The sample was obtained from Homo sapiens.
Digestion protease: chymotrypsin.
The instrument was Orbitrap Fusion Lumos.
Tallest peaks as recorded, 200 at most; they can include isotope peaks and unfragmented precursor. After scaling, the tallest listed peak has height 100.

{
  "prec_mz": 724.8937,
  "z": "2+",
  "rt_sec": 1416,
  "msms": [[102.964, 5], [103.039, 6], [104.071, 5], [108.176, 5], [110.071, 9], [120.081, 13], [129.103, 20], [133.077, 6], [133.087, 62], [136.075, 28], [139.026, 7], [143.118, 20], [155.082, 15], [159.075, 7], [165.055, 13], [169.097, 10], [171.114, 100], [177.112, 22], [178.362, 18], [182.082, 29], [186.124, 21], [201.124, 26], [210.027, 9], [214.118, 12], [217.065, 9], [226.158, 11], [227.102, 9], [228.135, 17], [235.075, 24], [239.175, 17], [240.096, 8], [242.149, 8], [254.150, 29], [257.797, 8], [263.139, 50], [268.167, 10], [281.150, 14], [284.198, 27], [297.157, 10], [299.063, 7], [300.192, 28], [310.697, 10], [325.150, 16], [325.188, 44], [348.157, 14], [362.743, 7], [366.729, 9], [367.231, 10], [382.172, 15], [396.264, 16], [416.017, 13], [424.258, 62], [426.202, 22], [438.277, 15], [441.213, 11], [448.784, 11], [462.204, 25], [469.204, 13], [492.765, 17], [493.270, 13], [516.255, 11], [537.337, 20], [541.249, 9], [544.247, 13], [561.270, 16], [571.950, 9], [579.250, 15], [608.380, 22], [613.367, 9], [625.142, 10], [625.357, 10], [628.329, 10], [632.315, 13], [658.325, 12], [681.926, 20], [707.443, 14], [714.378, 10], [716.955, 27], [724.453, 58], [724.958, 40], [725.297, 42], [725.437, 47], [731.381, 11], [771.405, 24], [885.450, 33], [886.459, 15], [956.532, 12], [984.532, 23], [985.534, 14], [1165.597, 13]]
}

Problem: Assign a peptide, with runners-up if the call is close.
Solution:
* VALPGVAVSM(ox)LNVY - 0.99

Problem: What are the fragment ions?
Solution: immonium Y = 136.08; a2 = 143.12; b2 = 171.11; y1 = 182.08; internal GVA = 228.14; internal PGV = 254.15; y2-H2O = 263.14; internal LPG = 268.17; y2 = 281.15; b3 = 284.20; internal PGVA = 325.19; internal SM(ox)L = 348.16; internal PGVAV = 424.26; b5 = 438.28; internal SM(ox)LN = 462.20; b6 = 537.34; b7 = 608.38; b8 = 707.44; y11 = 1165.60

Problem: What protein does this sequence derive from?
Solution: Cytochrome c oxidase subunit 6A1, mitochondrial (COX6A1, P12074), residues 45 to 58.